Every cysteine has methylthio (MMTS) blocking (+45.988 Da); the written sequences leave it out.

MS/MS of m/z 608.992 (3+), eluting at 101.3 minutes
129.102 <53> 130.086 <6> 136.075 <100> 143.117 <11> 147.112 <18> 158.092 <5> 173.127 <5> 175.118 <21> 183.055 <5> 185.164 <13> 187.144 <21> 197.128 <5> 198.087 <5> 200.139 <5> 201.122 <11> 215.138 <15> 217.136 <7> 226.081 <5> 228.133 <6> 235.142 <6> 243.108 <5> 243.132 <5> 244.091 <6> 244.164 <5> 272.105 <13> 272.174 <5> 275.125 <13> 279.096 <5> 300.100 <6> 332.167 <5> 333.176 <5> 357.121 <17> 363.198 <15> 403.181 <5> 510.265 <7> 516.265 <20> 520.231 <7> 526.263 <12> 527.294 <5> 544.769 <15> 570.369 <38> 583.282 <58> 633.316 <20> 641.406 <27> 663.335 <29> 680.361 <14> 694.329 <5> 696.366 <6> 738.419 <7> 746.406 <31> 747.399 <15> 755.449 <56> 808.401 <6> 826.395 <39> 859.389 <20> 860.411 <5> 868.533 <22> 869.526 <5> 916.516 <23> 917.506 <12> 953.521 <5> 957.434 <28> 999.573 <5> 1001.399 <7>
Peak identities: 147.112 [y1 +K]; 244.164 [y2 +P]; 570.369 [y5 +GIR]; 641.406 [y6 +A]; 755.449 [y7 +N]; 868.533 [y8 +L]; 999.573 [y9 +M]; 275.125 [b2 +HH]; 403.181 [b3 +Q]; 516.265 [b4 +L]; 663.335 [b5 +F]; 332.167 [b5(2+)]; 826.395 [b6 +Y]; 957.434 [b7 +M]; 129.102 [y1-18]; 130.086 [y1-17]; 738.419 [y7-17]; 200.139 [internal LN-28]; 228.133 [internal LN]; 243.108 [internal NAG]; 136.075 [imm Y]
Proposed peptides:
1) HHQLFYMLNAGIRPK (confidence 0.99)
Modified residues: none; Molecular formula: C84H129N25O19S; Intensity explained: 50%; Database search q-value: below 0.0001; From protein: 26S proteasome regulatory subunit RPN1 (RPN1, P38764); Protein positions: 897-911; Taxon: Saccharomyces cerevisiae; Observed mass: 1823.954 Da; Order not fixed by the main ion series: G11-R13

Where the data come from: The sample derives from Saccharomyces cerevisiae. Sample conditions: material: whole cell lysate, affinity pulldown eluate; medium: YPD; time: mid-exponential phase. Digested with trypsin. The mass spectrometer used for acquisition was Q Exactive.